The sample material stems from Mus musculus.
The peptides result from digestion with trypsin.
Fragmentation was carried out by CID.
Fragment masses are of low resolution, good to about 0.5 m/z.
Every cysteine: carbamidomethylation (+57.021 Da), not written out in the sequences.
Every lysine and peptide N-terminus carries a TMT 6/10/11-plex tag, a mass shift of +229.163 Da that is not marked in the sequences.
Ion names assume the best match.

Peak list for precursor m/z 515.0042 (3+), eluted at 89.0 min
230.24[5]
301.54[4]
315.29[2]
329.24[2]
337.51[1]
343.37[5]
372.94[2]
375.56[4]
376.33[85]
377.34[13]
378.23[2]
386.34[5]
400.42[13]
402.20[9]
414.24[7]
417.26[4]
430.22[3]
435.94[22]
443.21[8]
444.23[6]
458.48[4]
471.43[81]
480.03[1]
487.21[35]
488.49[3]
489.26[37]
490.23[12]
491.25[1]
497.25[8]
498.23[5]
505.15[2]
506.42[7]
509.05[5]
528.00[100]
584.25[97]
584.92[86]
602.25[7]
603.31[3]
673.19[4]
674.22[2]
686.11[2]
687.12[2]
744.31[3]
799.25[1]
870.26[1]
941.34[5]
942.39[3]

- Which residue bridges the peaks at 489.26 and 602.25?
  Taking the difference yields 112.99, in agreement with leucine or isoleucine (L/I), residue mass 113.08.

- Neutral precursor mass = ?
  First m/z − 1.00728, then × 3: 1541.991 Da.

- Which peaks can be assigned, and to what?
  {"y1 +K": 376.33, "y2 +L": 489.26, "y3 +L": 602.25, "y5 +AA": 744.31, "b5^2": 400.42, "b6^2 +A": 435.94, "b7 +A": 941.34, "b7^2": 471.43, "b8^2 +L": 528.00, "b9^2 +L": 584.25, "precursor-H2O^3": 509.05, "y1+i": 377.34, "y2+i": 490.23, "y3+i": 603.31, "b7+i": 942.39}

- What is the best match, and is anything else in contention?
  TLQNIAALLK (confident)

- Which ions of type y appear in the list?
  y1, y2, y3 and y5.

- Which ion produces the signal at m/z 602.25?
  Identity of m/z 602.25: y3 - the last 3 residues (LLK), charge 1+.